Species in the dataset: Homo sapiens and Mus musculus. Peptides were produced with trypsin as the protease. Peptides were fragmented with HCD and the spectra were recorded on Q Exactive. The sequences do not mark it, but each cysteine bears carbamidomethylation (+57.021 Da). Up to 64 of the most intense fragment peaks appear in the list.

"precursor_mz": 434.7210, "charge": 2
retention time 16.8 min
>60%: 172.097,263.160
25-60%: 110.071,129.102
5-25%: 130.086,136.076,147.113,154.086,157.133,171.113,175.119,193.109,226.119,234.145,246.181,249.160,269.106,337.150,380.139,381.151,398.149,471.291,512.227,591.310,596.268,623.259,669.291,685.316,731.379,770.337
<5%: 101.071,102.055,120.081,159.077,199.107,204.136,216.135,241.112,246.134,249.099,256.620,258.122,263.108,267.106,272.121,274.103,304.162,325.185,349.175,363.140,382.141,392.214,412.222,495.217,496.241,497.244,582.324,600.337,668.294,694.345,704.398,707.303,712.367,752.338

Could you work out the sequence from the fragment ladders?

For precursor m/z 434.7210 and charge 2+: neutral mass 867.427 Da.

y series, read from the C-terminus, beginning at water plus a proton (19.018):
y1 147.113: +128.095 = K
y2 246.181: +99.068 = V
y4 471.291: +225.110 = a gap that may be P + Q (this step gives no order)
y5 600.337: +129.046 = E
y6 731.379: +131.042 = M
Step from the last y ion to MH+: 137.06 = H

b fragments, read from the N-terminus, starting with one proton (1.007):
b2 269.106: +268.099 = a gap that may be H + M (this step gives no order)
b3 398.149: +129.043 = E
b5 623.259: +225.110 = a gap that may be P + Q (this step gives no order)
MH+ less water exceeds the last b ion by 227.17, corresponding to a gap that may be K + V (this step gives no order)

These singly charged ions give only part of the sequence: HME<225.110>VK.

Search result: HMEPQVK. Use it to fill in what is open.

- PQ: calculated 225.111, observed 225.110
Calculated mass 867.427 Da; observed 867.427 Da.

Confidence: 99%
Assigned peaks: 101.071 = Q immonium; 102.055 = E immonium; 110.071 = H immonium; 129.102 = y1-H2O; 130.086 = y1-NH3; 147.113 = y1; 241.112 = a2; 246.181 = y2; 269.106 = b2; 325.185 = int PQV; 380.139 = b3-H2O; 398.149 = b3; 471.291 = y4; 582.324 = y5-H2O; 600.337 = y5; 623.259 = b5; 731.379 = y6